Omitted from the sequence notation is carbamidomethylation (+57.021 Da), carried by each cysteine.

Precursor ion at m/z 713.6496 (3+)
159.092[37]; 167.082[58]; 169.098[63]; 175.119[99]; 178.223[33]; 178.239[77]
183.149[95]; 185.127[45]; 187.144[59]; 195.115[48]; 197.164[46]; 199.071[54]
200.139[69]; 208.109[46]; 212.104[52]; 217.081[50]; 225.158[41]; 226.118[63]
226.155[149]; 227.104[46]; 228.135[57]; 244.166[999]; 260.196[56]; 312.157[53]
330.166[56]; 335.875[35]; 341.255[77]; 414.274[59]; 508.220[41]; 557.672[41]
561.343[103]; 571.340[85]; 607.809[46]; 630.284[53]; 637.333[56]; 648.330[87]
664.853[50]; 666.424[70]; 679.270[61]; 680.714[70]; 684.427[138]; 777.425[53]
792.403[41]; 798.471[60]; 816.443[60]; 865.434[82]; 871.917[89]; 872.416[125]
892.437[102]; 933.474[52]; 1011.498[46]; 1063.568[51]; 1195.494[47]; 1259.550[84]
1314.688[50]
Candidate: KIVETINS(+79.97)DS(+79.97)DSEFGIPK
Probability correct: 0.90
Chemical formula: C86H141N21O38P2; Calculated monoisotopic mass: 2137.9222 Da; Error: +2.2 ppm; Share of listed intensity explained: 52%; Source protein: DNA topoisomerase 2-beta (Top2b, Q64511); Residues: 1502-1519; Order taken from the database: K1-V3, E4-T5, S8-S10, S12-E13, G15-I16, P17-K18
Interpreted peaks:
244.166	y2
226.155	y2-H2O
684.427	b6
561.343	y5
892.437	y8
571.340	b5
341.255	b3
666.424	b6-H2O
200.139	IN-CO internal
679.270	y12-H3PO4²⁺
798.471	b7
414.274	y4
228.135	IN internal
330.166	VET internal
199.071	SE-H2O internal
312.157	VET-H2O internal
777.425	y7
217.081	SE internal
225.158	b2-NH3

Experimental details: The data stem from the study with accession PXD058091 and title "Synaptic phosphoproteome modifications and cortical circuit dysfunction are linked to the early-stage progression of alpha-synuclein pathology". Origin (species): Mus musculus. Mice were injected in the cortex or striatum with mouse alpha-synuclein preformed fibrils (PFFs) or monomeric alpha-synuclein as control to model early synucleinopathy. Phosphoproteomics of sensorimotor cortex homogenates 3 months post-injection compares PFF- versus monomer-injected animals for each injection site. The sample: strain: C57; material: sensorimotor cortex homogenate; treatment: alpha-synuclein preformed fibrils; time: 3 months post-injection; extract: phosphopeptide enrichment (PolyMAC). Protease used: trypsin. MS/MS on Orbitrap Fusion Lumos, fragmentation by HCD.